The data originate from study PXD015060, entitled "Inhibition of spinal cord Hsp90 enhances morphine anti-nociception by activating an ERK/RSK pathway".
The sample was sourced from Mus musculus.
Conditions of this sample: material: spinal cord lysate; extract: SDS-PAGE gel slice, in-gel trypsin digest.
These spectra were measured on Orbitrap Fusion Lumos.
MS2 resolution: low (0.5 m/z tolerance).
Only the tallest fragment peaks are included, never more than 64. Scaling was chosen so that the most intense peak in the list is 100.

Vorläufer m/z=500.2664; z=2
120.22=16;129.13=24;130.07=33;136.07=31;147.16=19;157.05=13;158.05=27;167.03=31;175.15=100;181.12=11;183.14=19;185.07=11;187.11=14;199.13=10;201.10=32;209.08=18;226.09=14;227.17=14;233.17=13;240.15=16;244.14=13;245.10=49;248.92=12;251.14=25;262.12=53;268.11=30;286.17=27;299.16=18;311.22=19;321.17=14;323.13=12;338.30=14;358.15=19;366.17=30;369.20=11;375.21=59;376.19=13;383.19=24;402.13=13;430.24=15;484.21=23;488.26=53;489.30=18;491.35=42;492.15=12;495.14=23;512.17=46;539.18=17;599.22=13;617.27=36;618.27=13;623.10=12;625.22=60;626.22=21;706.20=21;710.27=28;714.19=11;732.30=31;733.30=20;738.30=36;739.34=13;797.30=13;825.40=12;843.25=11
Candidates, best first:
  (-nh3)-QRDELLSR (0.99)
Calculated mass: 998.5145 Da | Precursor error: +3.7 ppm | Share of listed intensity explained: 56% | Species: Mus musculus | Measured neutral mass: 998.518 Da
Marked peaks:
  175.15 y1
  625.22 b5
  375.21 y3
  488.26 y4
  262.12 y2
  245.10 y4^2 or y2-NH3
  512.17 b4
  491.35 parent-H2O^2
  738.30 b6
  617.27 y5
  732.30 y6
  268.11 b2
  366.17 b3-NH3
  158.05 y1-NH3
  251.14 b2-NH3
  383.19 b3
  495.14 b4-NH3
  626.22 b5 iso1
  489.30 y4 iso1
  240.15 a2
  376.19 y3 iso1
  739.34 b6 iso1
  244.14 y2-H2O
  618.27 y5 iso1
  157.05 y1-H2O
  825.40 b7